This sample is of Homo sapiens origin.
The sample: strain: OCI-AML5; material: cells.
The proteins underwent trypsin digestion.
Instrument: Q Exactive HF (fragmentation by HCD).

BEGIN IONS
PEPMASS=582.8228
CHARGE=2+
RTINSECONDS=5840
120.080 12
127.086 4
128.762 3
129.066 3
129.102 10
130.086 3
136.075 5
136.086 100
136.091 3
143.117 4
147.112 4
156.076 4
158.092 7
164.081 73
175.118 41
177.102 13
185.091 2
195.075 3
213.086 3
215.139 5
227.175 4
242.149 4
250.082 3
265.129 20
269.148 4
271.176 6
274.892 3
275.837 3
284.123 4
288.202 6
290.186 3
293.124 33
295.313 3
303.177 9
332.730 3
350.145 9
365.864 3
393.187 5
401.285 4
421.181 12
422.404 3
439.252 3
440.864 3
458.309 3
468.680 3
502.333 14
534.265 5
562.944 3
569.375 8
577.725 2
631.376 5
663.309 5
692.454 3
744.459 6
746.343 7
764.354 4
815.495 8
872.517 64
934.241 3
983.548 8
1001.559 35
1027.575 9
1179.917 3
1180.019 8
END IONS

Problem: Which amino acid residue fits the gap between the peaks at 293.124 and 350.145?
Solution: With a residue mass of 57.021, glycine (G) matches the gap of 57.021.

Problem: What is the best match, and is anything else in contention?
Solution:
#1 [Delta:H(2)C(2)]-HEGALETLLR | 90%

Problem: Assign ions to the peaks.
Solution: 129.066 (GA internal), 136.086 (a1), 158.092 (y1-NH3), 164.081 (b1), 175.118 (y1), 215.139 (TL internal), 227.175 (LL internal), 242.149 (GAL internal), 265.129 (a2), 271.176 (y2-NH3), 288.202 (y2), 293.124 (b2), 350.145 (b3), 393.187 (a4), 401.285 (y3), 421.181 (b4), 502.333 (y4), 534.265 (b5), 631.376 (y5), 663.309 (b6), 744.459 (y6), 746.343 (b7-H2O), 764.354 (b7), 815.495 (y7), 872.517 (y8), 983.548 (y9-H2O), 1001.559 (y9)

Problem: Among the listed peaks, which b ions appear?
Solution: b1, b2, b3, b4, b5, b6 and b7.